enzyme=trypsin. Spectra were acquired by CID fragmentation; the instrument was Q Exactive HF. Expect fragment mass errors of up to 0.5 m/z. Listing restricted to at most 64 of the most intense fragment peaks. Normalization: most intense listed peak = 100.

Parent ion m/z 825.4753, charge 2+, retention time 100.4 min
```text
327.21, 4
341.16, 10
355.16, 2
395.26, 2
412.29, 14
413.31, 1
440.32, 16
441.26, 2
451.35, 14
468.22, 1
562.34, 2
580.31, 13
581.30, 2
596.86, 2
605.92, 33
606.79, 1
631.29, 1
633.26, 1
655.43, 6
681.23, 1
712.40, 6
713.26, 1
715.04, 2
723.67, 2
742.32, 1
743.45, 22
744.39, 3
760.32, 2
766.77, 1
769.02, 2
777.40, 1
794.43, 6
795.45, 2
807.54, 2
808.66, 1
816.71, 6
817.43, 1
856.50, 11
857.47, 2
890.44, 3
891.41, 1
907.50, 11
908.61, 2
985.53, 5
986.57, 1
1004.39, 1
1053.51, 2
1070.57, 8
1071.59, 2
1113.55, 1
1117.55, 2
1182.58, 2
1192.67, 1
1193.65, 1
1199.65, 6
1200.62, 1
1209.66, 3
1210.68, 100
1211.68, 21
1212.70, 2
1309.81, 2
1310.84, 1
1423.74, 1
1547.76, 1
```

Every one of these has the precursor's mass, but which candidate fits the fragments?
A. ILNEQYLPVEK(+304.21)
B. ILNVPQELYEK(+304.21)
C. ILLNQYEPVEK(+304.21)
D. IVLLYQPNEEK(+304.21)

Select B (ILNVPQELYEK(+304.21)).

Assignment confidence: 99%
Peak assignments:
341.16: b3
412.29: a4
440.32: b4
441.26: b4 13C
451.35: y1
562.34: y2-H2O
580.31: y2
581.30: y2 13C
605.92: y7++
655.43: y8++
712.40: y9++
743.45: y3
744.39: y3 13C
769.02: y10++
794.43: b7
795.45: b7 13C
856.50: y4
857.47: y4 13C
890.44: b8-NH3
891.41: b8-NH3 13C
907.50: b8
908.61: b8 13C
985.53: y5
986.57: y5 13C
1070.57: b9
1071.59: b9 13C
1199.65: b10
1200.62: b10 13C
1210.68: y7
1211.68: y7 13C
1309.81: y8
1310.84: y8 13C